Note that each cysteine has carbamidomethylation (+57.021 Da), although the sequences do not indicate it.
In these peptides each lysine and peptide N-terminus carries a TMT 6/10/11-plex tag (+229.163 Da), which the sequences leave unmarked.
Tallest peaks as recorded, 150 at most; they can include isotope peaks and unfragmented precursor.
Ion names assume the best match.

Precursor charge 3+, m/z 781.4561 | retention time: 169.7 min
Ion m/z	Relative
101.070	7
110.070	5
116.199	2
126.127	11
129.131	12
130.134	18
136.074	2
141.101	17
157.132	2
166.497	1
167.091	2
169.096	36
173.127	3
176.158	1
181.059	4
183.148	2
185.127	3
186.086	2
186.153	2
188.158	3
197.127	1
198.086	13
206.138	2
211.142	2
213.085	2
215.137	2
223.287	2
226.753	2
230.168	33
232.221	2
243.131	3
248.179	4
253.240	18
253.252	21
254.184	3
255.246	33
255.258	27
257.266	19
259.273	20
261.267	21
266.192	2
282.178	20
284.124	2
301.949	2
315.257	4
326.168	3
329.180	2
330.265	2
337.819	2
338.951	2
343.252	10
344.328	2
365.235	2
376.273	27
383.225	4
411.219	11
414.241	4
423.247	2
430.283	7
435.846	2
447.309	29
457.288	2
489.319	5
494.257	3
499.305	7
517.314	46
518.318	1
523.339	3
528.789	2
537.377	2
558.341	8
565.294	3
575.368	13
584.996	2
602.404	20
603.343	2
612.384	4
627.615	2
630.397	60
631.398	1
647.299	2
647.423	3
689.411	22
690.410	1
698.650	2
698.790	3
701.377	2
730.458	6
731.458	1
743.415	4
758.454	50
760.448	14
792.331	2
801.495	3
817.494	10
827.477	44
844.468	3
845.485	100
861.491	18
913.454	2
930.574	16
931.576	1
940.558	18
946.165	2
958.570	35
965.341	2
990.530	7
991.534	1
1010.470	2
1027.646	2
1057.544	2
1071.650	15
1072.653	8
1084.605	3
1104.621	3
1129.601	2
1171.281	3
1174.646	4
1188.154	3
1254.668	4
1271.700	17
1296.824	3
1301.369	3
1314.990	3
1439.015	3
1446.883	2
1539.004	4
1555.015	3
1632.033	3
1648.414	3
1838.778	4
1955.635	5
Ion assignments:
376.273  y1
447.309  y2
575.368  y3
689.411  y4
760.448  y5
861.491  y6
990.530  y7
1174.646  y9
1271.700  y10
343.252  b1
430.283  b2
517.314  b3
630.397  b4
758.454  b5
845.485  b6
958.570  b7
1071.650  b8
558.341  y3-NH3
743.415  y5-NH3
844.468  y6-NH3
1254.668  y10-NH3
499.305  b3-H2O
612.384  b4-H2O
827.477  b6-H2O
940.558  b7-H2O
315.257  a1
489.319  a3
602.404  a4
730.458  a5
817.494  a6
930.574  a7
141.101  int. PA-CO
157.132  int. AL-CO
169.096  int. PA
183.148  int. IP-CO
185.127  int. AL
186.086  int. AN
211.142  int. IP
215.137  int. LE-CO
243.131  int. LE
282.178  int. IPA
329.180  int. SIQ
411.219  int. PALE
101.070  immonium Q
230.168  tag ion
126.127  reporter ion
129.131  reporter ion
130.134  reporter ion
518.318  b3 M+1
631.398  b4 M+1
690.410  y4 M+1
731.458  a5 M+1
931.576  a7 M+1
991.534  y7 M+1
1072.653  b8 M+1
Putative IDs:
* ISSIQSIIPALETANQAK (prob. 99%)
Modified residues: only the fixed ones
Formula: C98[13C]8H182N24[15N]2O32
Backbone bonds with an ion: 16 of 17
Species: Mytilus galloprovincialis
Order not shown by the fragments: A10-L11

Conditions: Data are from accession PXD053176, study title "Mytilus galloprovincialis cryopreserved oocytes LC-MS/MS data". The sample is from Mytilus galloprovincialis. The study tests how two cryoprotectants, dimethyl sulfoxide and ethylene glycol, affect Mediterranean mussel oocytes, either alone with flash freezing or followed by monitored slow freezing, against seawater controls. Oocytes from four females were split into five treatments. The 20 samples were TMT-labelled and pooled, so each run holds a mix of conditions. Recorded for this sample: material: oocytes; multiplexed conditions: seawater control, DMSO 1.5 M, ethylene glycol 1.5 M, each cryoprotectant with flash freezing or monitored slow freezing; fraction: 7. Digestion protease: trypsin. Data were collected on LTQ Orbitrap Elite.